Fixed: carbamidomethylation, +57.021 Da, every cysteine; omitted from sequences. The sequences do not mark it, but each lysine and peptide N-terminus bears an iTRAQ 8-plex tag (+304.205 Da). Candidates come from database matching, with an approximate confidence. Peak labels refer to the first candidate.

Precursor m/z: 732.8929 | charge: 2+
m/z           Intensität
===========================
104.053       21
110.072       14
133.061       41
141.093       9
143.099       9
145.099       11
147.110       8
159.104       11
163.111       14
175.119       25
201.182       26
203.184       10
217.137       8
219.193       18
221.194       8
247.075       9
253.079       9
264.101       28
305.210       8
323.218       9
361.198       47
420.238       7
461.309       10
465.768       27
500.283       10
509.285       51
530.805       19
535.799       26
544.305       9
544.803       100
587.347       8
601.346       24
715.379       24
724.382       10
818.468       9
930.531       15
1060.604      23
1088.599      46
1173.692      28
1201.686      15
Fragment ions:
y1 133.06
y2 264.10
b1 461.31
b6 930.53
b6²⁺ 465.77
b7²⁺ 509.29
b8 1088.60
b8²⁺ 544.80
b9 1201.69
b9²⁺ 601.35
y2-NH3 247.08
b7-H2O²⁺ 500.28
b8-H2O²⁺ 535.80
a8 1060.60
a9 1173.69
parent-NH3²⁺ 724.38
immonium M 104.05
Possible peptides:
* RPISGDSAIMN (near certain)
Modified residues: only the fixed ones
Share of listed intensity explained: 60%
Bond coverage: 6 of 10
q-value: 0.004
Protein's organism: Penaeus vannamei
Measured neutral mass: 1463.771 Da
Termini: one end was not made by the enzyme
Order not fixed by the main ion series: P2-D6

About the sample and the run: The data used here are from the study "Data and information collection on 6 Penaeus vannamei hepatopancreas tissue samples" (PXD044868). Species of origin: Penaeus vannamei. The sample: material: hepatopancreas; treatment: white spot syndrome virus infection; time: 12 h post infection. The enzyme used for digestion was trypsin. Tandem mass spectra were obtained on Q Exactive HF.